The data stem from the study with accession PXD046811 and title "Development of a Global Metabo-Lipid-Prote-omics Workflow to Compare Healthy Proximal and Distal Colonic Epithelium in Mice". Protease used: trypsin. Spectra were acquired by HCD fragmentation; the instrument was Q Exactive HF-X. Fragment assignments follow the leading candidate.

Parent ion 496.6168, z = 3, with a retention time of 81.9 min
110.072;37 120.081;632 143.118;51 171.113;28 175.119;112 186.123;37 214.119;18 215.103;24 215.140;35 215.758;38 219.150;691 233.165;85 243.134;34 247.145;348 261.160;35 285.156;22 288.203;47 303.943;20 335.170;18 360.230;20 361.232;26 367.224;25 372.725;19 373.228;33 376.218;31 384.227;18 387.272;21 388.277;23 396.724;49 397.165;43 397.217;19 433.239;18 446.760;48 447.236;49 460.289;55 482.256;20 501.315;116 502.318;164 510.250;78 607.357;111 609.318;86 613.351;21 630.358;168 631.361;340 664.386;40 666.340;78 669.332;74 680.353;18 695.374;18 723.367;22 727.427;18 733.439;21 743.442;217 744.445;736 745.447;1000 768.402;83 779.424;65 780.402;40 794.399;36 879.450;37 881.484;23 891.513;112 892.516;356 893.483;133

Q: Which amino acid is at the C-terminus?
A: That is arginine (R).

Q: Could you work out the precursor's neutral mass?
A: It is 1486.829 Da, since (m/z − 1.00728) × 3 gives that value.

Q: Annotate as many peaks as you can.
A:
  175.119 y1 +R
  288.203 y2 +I
  460.289 y4 +AT
  607.357 y5 +F
  669.332 b6
  335.170 b6++
  768.402 b7 +V
  881.484 b8 +I
  186.123 y3-H2O++
  120.081 F immonium

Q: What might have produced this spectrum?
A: TQRPADVIFATIR (99%)
Further peaks fit a co-eluting peptide: VFLENVIR (2+, m/z 495.29): b2 247.145, b3 360.230, y3 387.272, y4 501.315, y5 630.358, y6 743.442